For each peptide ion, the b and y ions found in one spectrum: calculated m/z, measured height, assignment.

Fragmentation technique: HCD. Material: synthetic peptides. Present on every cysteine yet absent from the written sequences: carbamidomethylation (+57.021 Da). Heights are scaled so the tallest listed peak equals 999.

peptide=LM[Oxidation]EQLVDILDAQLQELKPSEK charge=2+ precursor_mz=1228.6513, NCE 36
(147.113 m/z, 45) y1|(261.127 m/z, 533) b2|(276.155 m/z, 96) y2|(363.187 m/z, 153) y3|(390.169 m/z, 262) b3
(460.240 m/z, 999) y4|(518.228 m/z, 416) b4|(588.335 m/z, 365) y5|(631.312 m/z, 218) b5|(701.419 m/z, 161) y6
(730.380 m/z, 85) b6|(806.451 m/z, 23) y14++|(830.462 m/z, 118) y7|(845.407 m/z, 69) b7|(958.520 m/z, 112) y8
(1071.604 m/z, 82) y9|(1199.663 m/z, 32) y10|(1270.700 m/z, 146) y11|(1385.698 m/z, 104) b12|(1385.727 m/z, 104) y12
(1498.811 m/z, 132) y13|(1611.895 m/z, 51) y14|(1726.922 m/z, 84) y15|(1825.991 m/z, 57) y16

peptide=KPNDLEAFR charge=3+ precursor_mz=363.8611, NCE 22
(161.597 m/z, 12) y2++|(175.119 m/z, 198) y1|(197.116 m/z, 71) y3++|(226.155 m/z, 60) b2|(228.116 m/z, 37) b4++
(284.658 m/z, 12) b5++|(318.179 m/z, 9) y5++|(322.187 m/z, 313) y2|(340.198 m/z, 24) b3|(349.179 m/z, 19) b6++
(393.224 m/z, 984) y3|(455.225 m/z, 999) b4|(481.241 m/z, 12) y8++|(522.267 m/z, 642) y4|(568.309 m/z, 546) b5
(635.351 m/z, 8) y5|(697.352 m/z, 141) b6

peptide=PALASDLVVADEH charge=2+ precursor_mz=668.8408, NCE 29
(156.077 m/z, 372) y1|(169.097 m/z, 999) b2|(282.181 m/z, 631) b3|(285.119 m/z, 200) y2|(353.218 m/z, 278) b4
(400.146 m/z, 174) y3|(440.250 m/z, 65) b5|(471.183 m/z, 404) y4|(555.277 m/z, 178) b6|(570.252 m/z, 392) y5
(584.796 m/z, 13) y11++|(668.361 m/z, 140) b7|(669.320 m/z, 592) y6|(767.430 m/z, 107) b8|(782.404 m/z, 140) y7
(866.498 m/z, 52) b9|(897.431 m/z, 155) y8|(937.535 m/z, 13) b10|(984.463 m/z, 437) y9|(1052.562 m/z, 34) b11
(1055.500 m/z, 430) y10|(1168.584 m/z, 293) y11|(1181.605 m/z, 18) b12|(1239.622 m/z, 133) y12

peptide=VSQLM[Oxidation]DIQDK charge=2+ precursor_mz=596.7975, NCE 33
(147.113 m/z, 898) y1|(187.108 m/z, 470) b2|(262.140 m/z, 578) y2|(315.166 m/z, 359) b3|(383.176 m/z, 68) y6++
(390.198 m/z, 510) y3|(428.250 m/z, 88) b4|(439.718 m/z, 173) y7++|(503.282 m/z, 407) y4|(503.747 m/z, 118) y8++
(547.263 m/z, 313) y9++|(575.286 m/z, 219) b5|(618.309 m/z, 690) y5|(765.345 m/z, 879) y6|(878.429 m/z, 999) y7
(1006.487 m/z, 219) y8|(1093.519 m/z, 319) y9

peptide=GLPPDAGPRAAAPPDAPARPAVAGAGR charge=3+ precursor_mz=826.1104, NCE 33
(171.113 m/z, 7) b2|(175.119 m/z, 62) y1|(268.166 m/z, 8) b3|(360.199 m/z, 9) y4|(431.233 m/z, 9) b9++
(431.236 m/z, 9) y5|(511.796 m/z, 27) y11++|(547.315 m/z, 999) y12++|(608.304 m/z, 14) b7|(698.394 m/z, 132) y8
(701.881 m/z, 43) y15++|(737.400 m/z, 17) y16++|(772.918 m/z, 22) y17++|(808.437 m/z, 40) y18++|(889.968 m/z, 16) b19++
(1059.066 m/z, 8) b23++|(1074.569 m/z, 16) b12|(1151.606 m/z, 15) b26++|(1383.702 m/z, 251) b15|(1454.739 m/z, 8) b16

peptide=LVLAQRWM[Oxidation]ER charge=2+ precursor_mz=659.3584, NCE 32
(175.119 m/z, 999) y1|(213.160 m/z, 882) b2|(304.162 m/z, 97) y2|(326.244 m/z, 263) b3|(397.281 m/z, 83) b4
(496.740 m/z, 45) y7++|(553.282 m/z, 80) y8++|(637.276 m/z, 165) y4|(681.441 m/z, 161) b6|(867.520 m/z, 36) b7
(1014.555 m/z, 49) b8|(1143.598 m/z, 177) b9

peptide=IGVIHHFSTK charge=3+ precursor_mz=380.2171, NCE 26
(147.113 m/z, 85) y1|(171.113 m/z, 49) b2|(248.160 m/z, 36) y2|(270.181 m/z, 20) b3|(310.164 m/z, 41) y5++
(335.193 m/z, 46) y3|(378.693 m/z, 174) y6++|(435.235 m/z, 191) y7++|(482.261 m/z, 64) y4|(484.769 m/z, 97) y8++
(513.280 m/z, 999) y9++|(619.320 m/z, 121) y5|(756.379 m/z, 117) y6|(869.463 m/z, 38) y7

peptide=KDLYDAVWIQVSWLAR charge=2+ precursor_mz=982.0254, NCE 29
(175.119 m/z, 154) y1|(244.129 m/z, 179) b2|(357.213 m/z, 150) b3|(520.277 m/z, 145) b4|(545.319 m/z, 75) y4
(632.352 m/z, 220) y5|(635.304 m/z, 280) b5|(706.341 m/z, 195) b6|(731.420 m/z, 177) y6|(805.409 m/z, 497) b7
(859.478 m/z, 384) y7|(972.562 m/z, 532) y8|(991.488 m/z, 209) b8|(1104.572 m/z, 181) b9|(1158.642 m/z, 999) y9
(1232.631 m/z, 86) b10|(1257.710 m/z, 317) y10|(1328.747 m/z, 410) y11|(1443.774 m/z, 297) y12|(1606.838 m/z, 107) y13
(1834.949 m/z, 66) y15

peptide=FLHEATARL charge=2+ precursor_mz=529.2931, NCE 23
(132.102 m/z, 3) y1|(261.160 m/z, 38) b2|(359.240 m/z, 10) y3|(398.219 m/z, 150) b3|(399.217 m/z, 999) y7++
(455.759 m/z, 94) y8++|(460.288 m/z, 43) y4|(463.746 m/z, 59) b8++|(527.261 m/z, 70) b4|(531.325 m/z, 120) y5
(598.298 m/z, 28) b5|(660.367 m/z, 204) y6|(699.346 m/z, 10) b6|(797.426 m/z, 139) y7|(910.510 m/z, 4) y8